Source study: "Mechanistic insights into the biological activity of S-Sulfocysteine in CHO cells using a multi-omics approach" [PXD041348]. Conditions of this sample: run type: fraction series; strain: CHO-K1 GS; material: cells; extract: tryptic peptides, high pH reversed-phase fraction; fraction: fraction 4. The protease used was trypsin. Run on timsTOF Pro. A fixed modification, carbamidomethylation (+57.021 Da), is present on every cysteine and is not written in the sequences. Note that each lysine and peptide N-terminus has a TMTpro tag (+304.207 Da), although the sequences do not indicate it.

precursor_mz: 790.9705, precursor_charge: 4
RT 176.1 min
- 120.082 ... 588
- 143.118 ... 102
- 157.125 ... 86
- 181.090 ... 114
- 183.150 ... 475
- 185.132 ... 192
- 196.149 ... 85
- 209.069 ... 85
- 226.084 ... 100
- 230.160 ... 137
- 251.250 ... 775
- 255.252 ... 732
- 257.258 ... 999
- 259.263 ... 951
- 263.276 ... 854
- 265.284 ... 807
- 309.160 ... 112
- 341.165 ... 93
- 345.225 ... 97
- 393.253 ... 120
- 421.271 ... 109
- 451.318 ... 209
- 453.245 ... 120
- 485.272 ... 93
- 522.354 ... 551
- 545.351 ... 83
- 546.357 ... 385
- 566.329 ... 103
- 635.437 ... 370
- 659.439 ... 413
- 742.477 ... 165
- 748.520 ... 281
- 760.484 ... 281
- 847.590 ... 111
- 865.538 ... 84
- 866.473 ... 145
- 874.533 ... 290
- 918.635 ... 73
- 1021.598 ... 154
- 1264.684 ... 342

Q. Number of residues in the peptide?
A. A total of 24 residues.

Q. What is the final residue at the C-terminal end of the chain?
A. Lysine (K).

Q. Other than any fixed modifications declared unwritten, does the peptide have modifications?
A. No, none to report.

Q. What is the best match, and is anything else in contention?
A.
* AGLITNFNEPINQIATQIAVLIAK, 99%

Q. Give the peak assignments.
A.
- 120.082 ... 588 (imm(F))
- 143.118 ... 102 (n/a)
- 157.125 ... 86 (n/a)
- 181.090 ... 114 (n/a)
- 183.150 ... 475 (n/a)
- 185.132 ... 192 (n/a)
- 196.149 ... 85 (n/a)
- 209.069 ... 85 (n/a)
- 226.084 ... 100 (n/a)
- 230.160 ... 137 (n/a)
- 251.250 ... 775 (n/a)
- 255.252 ... 732 (n/a)
- 257.258 ... 999 (n/a)
- 259.263 ... 951 (n/a)
- 263.276 ... 854 (n/a)
- 265.284 ... 807 (n/a)
- 309.160 ... 112 (n/a)
- 341.165 ... 93 (n/a)
- 345.225 ... 97 (n/a)
- 393.253 ... 120 (n/a)
- 421.271 ... 109 (n/a)
- 451.318 ... 209 (y1)
- 453.245 ... 120 (int PINQ)
- 485.272 ... 93 (n/a)
- 522.354 ... 551 (y2)
- 545.351 ... 83 (n/a)
- 546.357 ... 385 (b3)
- 566.329 ... 103 (int PINQI)
- 635.437 ... 370 (y3)
- 659.439 ... 413 (b4)
- 742.477 ... 165 (b5-18)
- 748.520 ... 281 (y4)
- 760.484 ... 281 (b5)
- 847.590 ... 111 (y5)
- 865.538 ... 84 (n/a)
- 866.473 ... 145 (n/a)
- 874.533 ... 290 (b6)
- 918.635 ... 73 (y6)
- 1021.598 ... 154 (b7)
- 1264.684 ... 342 (b9)